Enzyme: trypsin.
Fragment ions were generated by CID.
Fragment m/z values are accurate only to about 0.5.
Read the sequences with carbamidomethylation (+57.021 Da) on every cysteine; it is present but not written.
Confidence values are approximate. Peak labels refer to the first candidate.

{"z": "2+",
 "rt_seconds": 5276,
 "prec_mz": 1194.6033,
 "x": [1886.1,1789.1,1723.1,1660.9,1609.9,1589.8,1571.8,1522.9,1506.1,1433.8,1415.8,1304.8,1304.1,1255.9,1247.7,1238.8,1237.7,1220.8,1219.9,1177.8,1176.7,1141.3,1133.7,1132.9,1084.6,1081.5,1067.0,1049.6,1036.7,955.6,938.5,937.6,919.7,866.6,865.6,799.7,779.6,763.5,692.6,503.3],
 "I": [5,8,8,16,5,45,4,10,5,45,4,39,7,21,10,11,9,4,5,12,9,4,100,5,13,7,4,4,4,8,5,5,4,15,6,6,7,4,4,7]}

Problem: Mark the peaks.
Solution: 503.3 = y4, 779.6 = y6, 866.6 = y7, 1036.7 = y9, 1133.7 = y10, 1247.7 = y11, 1304.8 = y12, 1433.8 = y13, 1589.8 = y15, 1660.9 = y16, 1789.1 = y17, 1081.5 = y21^2+, 799.7 = b8, 955.6 = b10, 1084.6 = b11, 1255.9 = b13, 1522.9 = b16, 1609.9 = b17, 1723.1 = b18, 1886.1 = b19, 1415.8 = y13-H2O, 1571.8 = y15-H2O, 937.6 = b10-H2O, 1237.7 = b13-H2O, 1238.8 = b13-NH3

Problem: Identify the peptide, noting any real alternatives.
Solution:
  IINATSQAGVEGNPGLSLYCSTK[+8.0142] (0.99)

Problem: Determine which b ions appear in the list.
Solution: b8, b10, b11, b13, b16, b17, b18 and b19.

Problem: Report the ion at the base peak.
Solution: What appears at m/z 1133.7 is y10, namely the last 10 residues (PGLSLYCSTK), charge 1+.

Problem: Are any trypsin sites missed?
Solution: None were missed.

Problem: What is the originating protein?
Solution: Diacetyl reductase [(S)-acetoin forming] (butA, P66775), residues 136 to 158.